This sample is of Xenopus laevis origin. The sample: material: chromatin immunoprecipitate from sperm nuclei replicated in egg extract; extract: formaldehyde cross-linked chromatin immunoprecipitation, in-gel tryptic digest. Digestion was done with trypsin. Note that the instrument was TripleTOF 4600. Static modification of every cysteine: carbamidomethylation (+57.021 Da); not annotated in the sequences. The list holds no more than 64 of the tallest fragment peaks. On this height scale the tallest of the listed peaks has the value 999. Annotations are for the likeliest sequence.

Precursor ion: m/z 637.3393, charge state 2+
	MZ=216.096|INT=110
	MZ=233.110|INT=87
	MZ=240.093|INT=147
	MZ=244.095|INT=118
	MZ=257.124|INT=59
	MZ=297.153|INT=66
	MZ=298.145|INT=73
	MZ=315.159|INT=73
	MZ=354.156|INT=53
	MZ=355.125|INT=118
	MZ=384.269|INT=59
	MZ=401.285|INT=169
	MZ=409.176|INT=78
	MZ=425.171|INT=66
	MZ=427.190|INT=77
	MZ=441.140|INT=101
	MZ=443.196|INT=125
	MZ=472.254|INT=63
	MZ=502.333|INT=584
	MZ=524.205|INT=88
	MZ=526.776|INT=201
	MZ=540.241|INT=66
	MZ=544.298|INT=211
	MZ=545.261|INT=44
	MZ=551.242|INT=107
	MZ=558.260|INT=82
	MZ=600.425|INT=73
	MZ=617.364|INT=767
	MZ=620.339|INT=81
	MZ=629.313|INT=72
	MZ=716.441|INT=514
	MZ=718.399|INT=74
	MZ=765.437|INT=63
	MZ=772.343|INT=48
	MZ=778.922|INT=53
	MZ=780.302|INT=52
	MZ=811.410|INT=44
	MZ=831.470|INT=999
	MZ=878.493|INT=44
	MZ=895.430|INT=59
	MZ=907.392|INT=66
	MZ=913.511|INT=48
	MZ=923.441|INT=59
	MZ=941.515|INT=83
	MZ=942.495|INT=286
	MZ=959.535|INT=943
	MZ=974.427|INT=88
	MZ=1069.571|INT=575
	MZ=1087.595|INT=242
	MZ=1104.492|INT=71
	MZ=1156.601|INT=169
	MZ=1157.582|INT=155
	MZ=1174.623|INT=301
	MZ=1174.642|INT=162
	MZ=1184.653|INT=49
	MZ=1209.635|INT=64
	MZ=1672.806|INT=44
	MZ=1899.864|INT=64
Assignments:
401.285 → y3 +LLR
502.333 → y4 +T
617.364 → y5 +D
716.441 → y6 +V
831.470 → y7 +D
959.535 → y8 +Q
1087.595 → y9 +Q
544.298 → y9^2+
1174.623 → y10 +S
558.260 → b5
772.343 → b7 +VD
384.269 → y3-17
941.515 → y8-18
942.495 → y8-17
1069.571 → y9-18
1156.601 → y10-18
1157.582 → y10-17
297.153 → b3-18
298.145 → b3-17
540.241 → b5-18
244.095 → internal QD
Proposed peptide: VSQQDVDTLLR (99%)
Formula: C53H92N16O20; Calculated monoisotopic mass: 1272.6674 Da; Error: -2.6 ppm; Share of listed intensity explained: 69%; Residues whose order the peaks leave open: L9-R11